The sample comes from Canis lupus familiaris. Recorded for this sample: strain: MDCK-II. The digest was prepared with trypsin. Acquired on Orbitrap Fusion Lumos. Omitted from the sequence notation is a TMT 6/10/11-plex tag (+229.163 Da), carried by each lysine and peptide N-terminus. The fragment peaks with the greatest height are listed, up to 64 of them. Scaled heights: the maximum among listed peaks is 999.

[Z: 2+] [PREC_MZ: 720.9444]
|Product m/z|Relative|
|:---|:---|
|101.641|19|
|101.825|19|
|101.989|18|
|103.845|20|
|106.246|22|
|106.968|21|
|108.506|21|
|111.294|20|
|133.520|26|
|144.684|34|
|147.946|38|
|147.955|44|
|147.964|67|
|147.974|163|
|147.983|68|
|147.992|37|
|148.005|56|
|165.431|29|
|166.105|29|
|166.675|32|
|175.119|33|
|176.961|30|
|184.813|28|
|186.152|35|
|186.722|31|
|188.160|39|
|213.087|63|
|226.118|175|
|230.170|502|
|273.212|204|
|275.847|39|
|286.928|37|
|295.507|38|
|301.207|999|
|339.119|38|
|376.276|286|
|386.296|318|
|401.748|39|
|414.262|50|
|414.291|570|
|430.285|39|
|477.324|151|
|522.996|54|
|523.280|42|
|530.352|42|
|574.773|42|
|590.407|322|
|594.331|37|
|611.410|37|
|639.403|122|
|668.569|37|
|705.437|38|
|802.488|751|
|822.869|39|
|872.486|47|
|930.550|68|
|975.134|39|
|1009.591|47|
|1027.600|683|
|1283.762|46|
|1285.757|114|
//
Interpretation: AIPQPDLTK (high)
Theoretical neutral mass: 1439.8754 Da
Error: -0.8 ppm
Intensity explained: 75%
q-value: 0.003
Peptide ends: one end was not made by the enzyme
Residues whose order the peaks leave open: none
Explained peaks: internal PD = 213.087 | internal PQ = 226.118 | intact tag = 230.170 | a1 = 273.212 | b1 = 301.207 | y1 = 376.276 | a2 = 386.296 | y5++ = 401.748 | b2 = 414.291 | y2 = 477.324 | y3 = 590.407 | a4 = 611.410 | b4 = 639.403 | y4 = 705.437 | y5 = 802.488 | y6 = 930.550 | y7-H2O = 1009.591 | y7 = 1027.600